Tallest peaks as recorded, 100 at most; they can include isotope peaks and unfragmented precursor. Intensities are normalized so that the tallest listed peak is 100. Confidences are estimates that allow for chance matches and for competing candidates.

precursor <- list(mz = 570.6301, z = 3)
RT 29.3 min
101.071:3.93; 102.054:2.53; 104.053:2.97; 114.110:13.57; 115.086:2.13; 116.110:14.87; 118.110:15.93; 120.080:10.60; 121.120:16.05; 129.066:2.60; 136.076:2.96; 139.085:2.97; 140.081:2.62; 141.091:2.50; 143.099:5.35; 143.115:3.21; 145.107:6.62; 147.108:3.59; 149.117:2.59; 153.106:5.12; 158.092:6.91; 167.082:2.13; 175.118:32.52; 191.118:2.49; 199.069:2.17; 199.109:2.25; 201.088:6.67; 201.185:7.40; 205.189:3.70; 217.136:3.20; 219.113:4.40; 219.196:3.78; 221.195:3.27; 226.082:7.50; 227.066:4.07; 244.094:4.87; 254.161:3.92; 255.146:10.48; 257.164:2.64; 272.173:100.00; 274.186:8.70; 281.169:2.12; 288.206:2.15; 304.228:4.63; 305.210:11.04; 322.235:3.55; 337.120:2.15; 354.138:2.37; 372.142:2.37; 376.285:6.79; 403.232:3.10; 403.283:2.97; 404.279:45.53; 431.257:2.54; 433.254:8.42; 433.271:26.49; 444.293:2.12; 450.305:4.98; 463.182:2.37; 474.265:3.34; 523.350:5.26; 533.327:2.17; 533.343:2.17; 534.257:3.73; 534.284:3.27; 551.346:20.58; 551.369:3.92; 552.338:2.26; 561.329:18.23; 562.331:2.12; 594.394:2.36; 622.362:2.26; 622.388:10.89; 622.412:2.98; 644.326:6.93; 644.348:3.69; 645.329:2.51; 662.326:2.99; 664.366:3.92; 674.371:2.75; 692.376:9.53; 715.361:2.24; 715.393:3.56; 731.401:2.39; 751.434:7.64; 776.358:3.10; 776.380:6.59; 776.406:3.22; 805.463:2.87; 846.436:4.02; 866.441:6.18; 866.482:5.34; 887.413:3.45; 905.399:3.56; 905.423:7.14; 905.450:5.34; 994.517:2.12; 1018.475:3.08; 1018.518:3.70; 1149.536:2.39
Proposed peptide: (+304.21)-QQMLENQMEVR
Confidence: 90%
Modified residues: an iTRAQ 8-plex tag on the N-terminus | Calculated monoisotopic mass: 1708.8543 Da | Intensity explained: 34% | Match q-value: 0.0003 | Protein: Spectrin beta chain (SPTBN1, A0ABI7VRP5) | Taxon: Felis catus | Stretches of unproven order: Q7-M8
Fragment ions:
Imm-Q 101.07
Imm-E 102.05
Imm-M 104.05
tag reporter 114.11
tag reporter 116.11
tag reporter 118.11
tag reporter 121.12
y1-NH3 158.09
y1 175.12
y2-NH3 257.16
y2 274.19
y3 403.23
b1 433.27
a2 533.34
b2 561.33
b2 13C 562.33
y5-H2O 644.33
y5-H2O 13C 645.33
y5 662.33
a3 664.37
b3-H2O 674.37
b3 692.38
y6 776.38
b4 805.46
y7-H2O 887.41
y7 905.42
y8 1018.52
y9 1149.54

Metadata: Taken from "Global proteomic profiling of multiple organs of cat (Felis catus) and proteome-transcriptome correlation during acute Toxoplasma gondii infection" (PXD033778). Organism(s): Felis catus. The peptides come from proteins digested with trypsin. The measurements were made on TripleTOF 5600.